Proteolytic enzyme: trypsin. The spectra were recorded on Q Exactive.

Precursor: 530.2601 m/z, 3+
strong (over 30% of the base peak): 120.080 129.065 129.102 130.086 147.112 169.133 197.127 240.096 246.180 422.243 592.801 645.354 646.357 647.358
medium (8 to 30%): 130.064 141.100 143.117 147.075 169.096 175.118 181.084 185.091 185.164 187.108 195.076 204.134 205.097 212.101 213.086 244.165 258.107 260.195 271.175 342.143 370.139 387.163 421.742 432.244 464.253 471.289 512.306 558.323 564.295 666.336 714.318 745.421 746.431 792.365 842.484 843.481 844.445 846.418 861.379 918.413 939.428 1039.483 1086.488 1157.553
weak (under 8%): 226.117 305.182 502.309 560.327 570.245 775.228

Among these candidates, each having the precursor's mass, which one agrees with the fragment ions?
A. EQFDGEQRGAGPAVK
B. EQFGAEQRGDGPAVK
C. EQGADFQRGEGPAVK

B. The matched b and y ions number 6 for A, 8 for B and 5 for C.

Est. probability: 99%
Fragment ions:
Imm-F: 120.080
y1-H2O: 129.102
y1-NH3: 130.086
y1: 147.112
GPA internal: 226.117
b2-H2O: 240.096
y2: 246.180
b2: 258.107
b3-H2O: 387.163
y9(2+): 464.253
y5: 471.289
y11(2+): 564.295
y12(2+): 592.801
y13(2+): 666.336